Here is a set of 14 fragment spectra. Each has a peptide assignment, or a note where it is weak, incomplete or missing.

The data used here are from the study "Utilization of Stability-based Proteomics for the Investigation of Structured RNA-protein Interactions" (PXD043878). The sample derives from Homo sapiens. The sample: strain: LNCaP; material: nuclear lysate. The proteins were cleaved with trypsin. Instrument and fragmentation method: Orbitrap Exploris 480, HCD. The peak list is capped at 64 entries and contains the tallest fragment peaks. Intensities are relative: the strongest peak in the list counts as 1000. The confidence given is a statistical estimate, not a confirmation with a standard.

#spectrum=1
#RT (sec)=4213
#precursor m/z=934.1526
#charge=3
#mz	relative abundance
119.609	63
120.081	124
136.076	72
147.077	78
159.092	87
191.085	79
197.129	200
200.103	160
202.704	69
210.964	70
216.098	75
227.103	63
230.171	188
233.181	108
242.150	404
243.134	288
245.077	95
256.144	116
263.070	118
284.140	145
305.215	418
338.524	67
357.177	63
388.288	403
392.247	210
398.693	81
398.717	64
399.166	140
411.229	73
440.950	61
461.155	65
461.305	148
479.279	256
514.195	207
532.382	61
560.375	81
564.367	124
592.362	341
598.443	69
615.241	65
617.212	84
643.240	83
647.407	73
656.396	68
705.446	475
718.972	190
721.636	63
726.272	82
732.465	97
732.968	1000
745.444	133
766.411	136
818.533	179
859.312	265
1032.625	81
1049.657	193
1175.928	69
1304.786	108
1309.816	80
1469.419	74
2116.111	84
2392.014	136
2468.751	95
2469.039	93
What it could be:
#1 [+304.2071]-SSILLDVK[+304.2071]PWDDETDM[+15.9949]AQL - 0.90
Intensity explained: 46%
Precursor neutral mass: 2799.436 Da
Ions assigned: 392.247 is b1 | 479.279 is b2 | 592.362 is b3 | 705.446 is b4 | 818.533 is b5 | 1032.625 is b7 | 732.968 is b8^2 | 242.150 is y2-H2O | 243.134 is y2-NH3 | 564.367 is a3 | 399.166 is internal-PWD | 461.155 is internal-DDET | 514.195 is internal-PWDD | 643.240 is internal-PWDDE | 647.407 is internal-DVK[+304.2071] | 159.092 is imm(W) | 305.215 is whole tag

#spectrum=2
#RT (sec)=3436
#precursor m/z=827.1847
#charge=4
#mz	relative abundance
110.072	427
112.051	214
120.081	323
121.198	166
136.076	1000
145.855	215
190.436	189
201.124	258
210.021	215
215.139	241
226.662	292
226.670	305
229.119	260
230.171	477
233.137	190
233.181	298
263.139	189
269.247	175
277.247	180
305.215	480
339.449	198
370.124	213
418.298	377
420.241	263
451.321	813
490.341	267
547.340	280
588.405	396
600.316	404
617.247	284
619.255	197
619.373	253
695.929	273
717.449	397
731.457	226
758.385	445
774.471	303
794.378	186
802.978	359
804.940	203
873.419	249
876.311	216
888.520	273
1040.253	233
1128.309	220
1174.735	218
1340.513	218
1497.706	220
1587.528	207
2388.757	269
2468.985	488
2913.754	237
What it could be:
#1 [+304.2071]-LAVEGPSK[+304.2071]VDIQTEDLEDGTC[+45.9877]K[+304.2071] - 0.90
Intensity explained: 29%
Precursor neutral mass: 3304.710 Da
Ions assigned: 451.321 is y1 | 600.316 is y2 | 758.385 is y4 | 873.419 is y5 | 418.298 is b1 | 588.405 is b3 | 717.449 is b4 | 774.471 is b5 | 695.929 is b8^2 | 802.978 is b10^2 | 305.215 is whole tag

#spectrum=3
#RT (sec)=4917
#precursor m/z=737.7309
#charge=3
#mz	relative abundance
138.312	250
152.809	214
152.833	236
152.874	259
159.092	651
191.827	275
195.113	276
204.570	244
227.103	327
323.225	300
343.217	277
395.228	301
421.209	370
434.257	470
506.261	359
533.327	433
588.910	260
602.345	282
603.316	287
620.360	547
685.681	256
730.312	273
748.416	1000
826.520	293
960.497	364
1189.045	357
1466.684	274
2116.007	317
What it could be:
#1 [+304.2071]-EVSQPDWTPPPEVTLVL - 0.90
Intensity explained: 42%
Precursor neutral mass: 2210.171 Da
Ions assigned: 434.257 is b1 | 533.327 is b2 | 620.360 is b3 | 748.416 is b4 | 960.497 is b6 | 602.345 is b3-H2O | 421.209 is internal-PPPE | 159.092 is imm(W)

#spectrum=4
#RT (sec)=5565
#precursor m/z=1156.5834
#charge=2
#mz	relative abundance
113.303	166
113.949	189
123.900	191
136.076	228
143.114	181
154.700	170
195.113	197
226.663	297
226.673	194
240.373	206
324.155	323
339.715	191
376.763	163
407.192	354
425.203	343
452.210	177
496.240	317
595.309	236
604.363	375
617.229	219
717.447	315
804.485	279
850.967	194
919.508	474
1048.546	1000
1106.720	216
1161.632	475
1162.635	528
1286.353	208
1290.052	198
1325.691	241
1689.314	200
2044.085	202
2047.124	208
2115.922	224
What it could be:
#1 [+304.2071]-EGILSDEIYC[+45.9877]PPETAVLL - 0.90
Intensity explained: 51%
Precursor neutral mass: 2311.152 Da
Ions assigned: 604.363 is b3 | 717.447 is b4 | 804.485 is b5 | 919.508 is b6 | 1048.546 is b7 | 1161.632 is b8 | 324.155 is internal-PPE | 425.203 is internal-PPET | 496.240 is internal-PPETA | 595.309 is internal-PPETAV | 136.076 is imm(Y) | 1162.635 is b8 13C

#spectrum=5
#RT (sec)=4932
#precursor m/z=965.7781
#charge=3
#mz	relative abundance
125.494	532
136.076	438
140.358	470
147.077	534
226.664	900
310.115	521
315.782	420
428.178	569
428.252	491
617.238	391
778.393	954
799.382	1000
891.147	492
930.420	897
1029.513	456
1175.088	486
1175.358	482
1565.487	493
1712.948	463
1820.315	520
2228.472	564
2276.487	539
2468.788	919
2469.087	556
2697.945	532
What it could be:
#1 [+304.2071]-SYEDMIGEEVPSDQYYWAPLAQ - 0.60
Precursor neutral mass: 2894.312 Da
Ions assigned: 147.077 is y1 | 428.252 is y4 | 799.382 is b4 | 930.420 is b5 | 428.178 is internal-PSDQ | 136.076 is imm(Y)

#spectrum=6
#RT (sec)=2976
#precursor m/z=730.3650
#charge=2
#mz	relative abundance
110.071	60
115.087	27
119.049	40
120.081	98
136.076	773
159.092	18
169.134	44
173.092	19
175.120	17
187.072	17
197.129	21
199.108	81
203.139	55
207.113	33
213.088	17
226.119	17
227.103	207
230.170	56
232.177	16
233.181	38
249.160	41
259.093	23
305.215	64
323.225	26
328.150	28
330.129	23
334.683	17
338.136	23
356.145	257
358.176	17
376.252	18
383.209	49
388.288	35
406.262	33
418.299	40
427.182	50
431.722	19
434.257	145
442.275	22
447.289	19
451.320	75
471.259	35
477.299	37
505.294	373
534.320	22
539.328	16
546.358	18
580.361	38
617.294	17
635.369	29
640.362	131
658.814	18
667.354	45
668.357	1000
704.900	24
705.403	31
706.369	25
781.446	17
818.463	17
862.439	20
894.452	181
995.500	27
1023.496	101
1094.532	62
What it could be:
#1 [+304.2071]-EAYPEEAYIA - 0.99
Intensity explained: 73%
Precursor neutral mass: 1458.715 Da
Ions assigned: 203.139 is y2 | 434.257 is b1 | 505.294 is b2 | 668.357 is b3 | 894.452 is b5 | 1023.496 is b6 | 1094.532 is b7 | 406.262 is a1 | 477.299 is a2 | 640.362 is a3 | 995.500 is a6 | 199.108 is internal-PE-CO | 227.103 is internal-PE | 259.093 is internal-EE | 330.129 is internal-EEA | 338.136 is internal-PEE-H2O | 356.145 is internal-PEE | 427.182 is internal-PEEA | 136.076 is imm(Y) | 305.215 is whole tag

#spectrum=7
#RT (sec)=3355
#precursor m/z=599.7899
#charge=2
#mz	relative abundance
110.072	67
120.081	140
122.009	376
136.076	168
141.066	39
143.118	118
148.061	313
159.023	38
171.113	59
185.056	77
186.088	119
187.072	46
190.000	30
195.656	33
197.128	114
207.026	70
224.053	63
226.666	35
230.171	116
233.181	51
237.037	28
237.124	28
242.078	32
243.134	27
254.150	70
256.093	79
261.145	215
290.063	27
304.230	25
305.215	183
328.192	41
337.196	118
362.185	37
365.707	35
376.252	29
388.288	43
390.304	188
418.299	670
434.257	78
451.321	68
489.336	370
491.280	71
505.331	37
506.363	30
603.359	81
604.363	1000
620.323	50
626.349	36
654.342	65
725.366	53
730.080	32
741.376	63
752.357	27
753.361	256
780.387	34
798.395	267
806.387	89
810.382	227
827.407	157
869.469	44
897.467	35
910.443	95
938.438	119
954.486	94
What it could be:
#1 [+304.2071]-IADC[+45.9877]GQLE - 0.99
Intensity explained: 53%
Precursor neutral mass: 1197.565 Da
Ions assigned: 148.061 is y1 | 261.145 is y2 | 418.299 is b1 | 489.336 is b2 | 604.363 is b3 | 753.361 is b4 | 810.382 is b5 | 938.438 is b6 | 243.134 is y2-H2O | 390.304 is a1 | 725.366 is a4 | 910.443 is a6 | 186.088 is internal-GQ | 187.072 is internal-AD | 207.026 is internal-C[+45.9877]G | 305.215 is whole tag

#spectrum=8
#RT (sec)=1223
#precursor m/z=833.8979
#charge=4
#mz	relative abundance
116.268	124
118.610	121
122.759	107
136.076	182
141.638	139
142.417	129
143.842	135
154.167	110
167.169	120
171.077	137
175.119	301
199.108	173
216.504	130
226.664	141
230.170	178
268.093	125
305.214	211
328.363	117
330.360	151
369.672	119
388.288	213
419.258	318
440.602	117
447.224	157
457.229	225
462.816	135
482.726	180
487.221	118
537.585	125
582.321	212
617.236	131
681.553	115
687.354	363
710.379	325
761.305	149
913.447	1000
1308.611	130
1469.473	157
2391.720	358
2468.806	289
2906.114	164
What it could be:
#1 [+304.2071]-NYQNSESGEK[+304.2071]NEGSESAPEGQAQQR - 0.90
Intensity explained: 40%
Precursor neutral mass: 3331.562 Da
Ions assigned: 175.119 is y1 | 687.354 is y6 | 913.447 is y8 | 457.229 is y8^2 | 419.258 is b1 | 582.321 is b2 | 710.379 is b3 | 136.076 is imm(Y) | 305.214 is whole tag

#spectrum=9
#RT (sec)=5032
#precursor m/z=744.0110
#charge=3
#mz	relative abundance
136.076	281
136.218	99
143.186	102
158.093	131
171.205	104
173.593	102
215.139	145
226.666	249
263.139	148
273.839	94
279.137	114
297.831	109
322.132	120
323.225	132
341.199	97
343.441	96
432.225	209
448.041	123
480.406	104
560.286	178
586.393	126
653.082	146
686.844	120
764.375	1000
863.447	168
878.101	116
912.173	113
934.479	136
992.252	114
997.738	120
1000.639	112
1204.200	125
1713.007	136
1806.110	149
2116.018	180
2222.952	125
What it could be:
#1 [+304.2071]-AEGSDVANAVLDGADC[+45.9877]IM[+15.9949]L - 0.60
Precursor neutral mass: 2229.011 Da
Ions assigned: 279.137 is y2 | 764.375 is b5 | 863.447 is b6 | 934.479 is b7 | 215.139 is y2-CH4SO

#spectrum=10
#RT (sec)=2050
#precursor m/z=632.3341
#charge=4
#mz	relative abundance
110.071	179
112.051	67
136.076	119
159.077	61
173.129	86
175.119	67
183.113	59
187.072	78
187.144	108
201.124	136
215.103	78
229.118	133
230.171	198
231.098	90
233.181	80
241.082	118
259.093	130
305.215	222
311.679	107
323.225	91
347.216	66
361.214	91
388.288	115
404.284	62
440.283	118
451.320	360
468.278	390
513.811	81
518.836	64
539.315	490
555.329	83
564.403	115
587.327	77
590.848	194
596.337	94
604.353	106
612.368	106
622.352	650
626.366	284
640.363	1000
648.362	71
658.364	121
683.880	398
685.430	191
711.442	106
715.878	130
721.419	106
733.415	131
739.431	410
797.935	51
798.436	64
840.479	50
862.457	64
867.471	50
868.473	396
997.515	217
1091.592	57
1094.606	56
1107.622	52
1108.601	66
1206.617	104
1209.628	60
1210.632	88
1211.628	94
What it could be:
#1 [+304.2071]-YATVEEVDAAM[+15.9949]NARPHK[+304.2071] - 0.99
Intensity explained: 72%
Precursor neutral mass: 2525.307 Da
Ions assigned: 451.320 is y1 | 685.430 is y3 | 513.811 is y6^2 | 587.327 is y7^2 | 658.364 is y9^2 | 715.878 is y10^2 | 468.278 is b1 | 539.315 is b2 | 640.363 is b3 | 739.431 is b4 | 868.473 is b5 | 997.515 is b6 | 555.329 is y7-CH4SO^2 | 626.366 is y9-CH4SO^2 | 683.880 is y10-CH4SO^2 | 622.352 is b3-H2O | 721.419 is b4-H2O | 440.283 is a1 | 612.368 is a3 | 840.479 is a5 | 159.077 is internal-DA-CO | 173.129 is internal-TV-CO | 183.113 is internal-TV-H2O | 187.072 is internal-DA | 201.124 is internal-TV | 215.103 is internal-VD | 229.118 is internal-VE | 231.098 is internal-EE-CO | 241.082 is internal-EE-H2O | 259.093 is internal-EE | 110.071 is imm(H) | 136.076 is imm(Y) | 305.215 is whole tag

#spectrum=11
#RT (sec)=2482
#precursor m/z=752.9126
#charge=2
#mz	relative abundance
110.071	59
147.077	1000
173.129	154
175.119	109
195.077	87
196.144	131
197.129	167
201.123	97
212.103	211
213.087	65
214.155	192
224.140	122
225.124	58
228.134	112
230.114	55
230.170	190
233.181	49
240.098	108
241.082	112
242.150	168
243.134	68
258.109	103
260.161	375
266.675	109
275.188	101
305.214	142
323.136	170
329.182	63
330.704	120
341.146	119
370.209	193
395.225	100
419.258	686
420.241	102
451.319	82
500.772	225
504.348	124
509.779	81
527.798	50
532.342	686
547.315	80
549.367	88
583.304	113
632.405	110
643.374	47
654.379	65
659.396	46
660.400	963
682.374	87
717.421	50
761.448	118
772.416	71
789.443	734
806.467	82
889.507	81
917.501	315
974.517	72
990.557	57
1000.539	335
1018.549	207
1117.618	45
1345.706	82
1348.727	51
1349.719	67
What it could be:
#1 [+304.2071]-NLQEQTVQLQ - 0.99
Intensity explained: 68%
Precursor neutral mass: 1503.811 Da
Ions assigned: 147.077 is y1 | 260.161 is y2 | 419.258 is b1 | 532.342 is b2 | 660.400 is b3 | 789.443 is b4 | 917.501 is b5 | 1018.549 is b6 | 1117.618 is b7 | 242.150 is y2-H2O | 243.134 is y2-NH3 | 370.209 is y3-H2O | 643.374 is b3-NH3 | 772.416 is b4-NH3 | 1000.539 is b6-H2O | 504.348 is a2 | 632.405 is a3 | 761.448 is a4 | 889.507 is a5 | 990.557 is a6 | 173.129 is internal-TV-CO | 201.123 is internal-TV | 212.103 is internal-QT-H2O | 228.134 is internal-VQ | 230.114 is internal-QT | 240.098 is internal-QE-H2O | 258.109 is internal-QE | 329.182 is internal-QTV | 305.214 is whole tag

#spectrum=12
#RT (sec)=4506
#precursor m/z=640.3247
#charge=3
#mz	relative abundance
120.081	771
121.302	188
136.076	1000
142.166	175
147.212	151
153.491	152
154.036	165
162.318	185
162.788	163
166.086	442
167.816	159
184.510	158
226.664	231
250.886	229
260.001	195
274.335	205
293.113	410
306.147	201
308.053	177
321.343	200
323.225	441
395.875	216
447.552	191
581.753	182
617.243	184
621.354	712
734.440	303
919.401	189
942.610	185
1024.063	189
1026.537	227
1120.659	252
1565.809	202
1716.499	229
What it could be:
#1 [+304.2071]-SQTIYEIIDNSQGF - 0.65
Precursor neutral mass: 1917.952 Da
Ions assigned: 166.086 is y1 | 621.354 is b3 | 734.440 is b4 | 1026.537 is b6 | 120.081 is imm(F) | 136.076 is imm(Y)

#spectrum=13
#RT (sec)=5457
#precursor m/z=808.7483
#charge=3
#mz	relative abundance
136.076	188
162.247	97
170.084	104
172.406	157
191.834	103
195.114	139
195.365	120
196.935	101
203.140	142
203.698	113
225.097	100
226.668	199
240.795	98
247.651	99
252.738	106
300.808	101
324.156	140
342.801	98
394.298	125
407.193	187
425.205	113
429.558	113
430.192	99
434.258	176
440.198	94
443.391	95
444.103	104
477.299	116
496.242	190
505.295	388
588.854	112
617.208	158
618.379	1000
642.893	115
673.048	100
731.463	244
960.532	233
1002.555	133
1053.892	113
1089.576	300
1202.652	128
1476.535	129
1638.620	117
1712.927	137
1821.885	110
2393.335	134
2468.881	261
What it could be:
#1 [+304.2071]-EAILNDEIYC[+45.9877]PPETAVLLA - 0.90
Intensity explained: 45%
Precursor neutral mass: 2423.223 Da
Ions assigned: 203.140 is y2 | 434.258 is b1 | 505.295 is b2 | 618.379 is b3 | 731.463 is b4 | 960.532 is b6 | 1089.576 is b7 | 1202.652 is b8 | 477.299 is a2 | 324.156 is internal-PPE | 425.205 is internal-PPET | 496.242 is internal-PPETA | 136.076 is imm(Y)

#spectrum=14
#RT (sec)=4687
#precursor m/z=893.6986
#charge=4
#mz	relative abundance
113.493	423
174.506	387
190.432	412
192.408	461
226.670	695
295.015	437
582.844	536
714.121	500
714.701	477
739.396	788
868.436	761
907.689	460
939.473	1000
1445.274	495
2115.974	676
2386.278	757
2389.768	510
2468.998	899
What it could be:
#1 [+304.2071]-TAFDEAIAELDTLNEESYK[+304.2071]DSTLIM[+15.9949]Q - 0.60
Precursor neutral mass: 3570.765 Da
Ions assigned: 739.396 is b4 | 868.436 is b5 | 939.473 is b6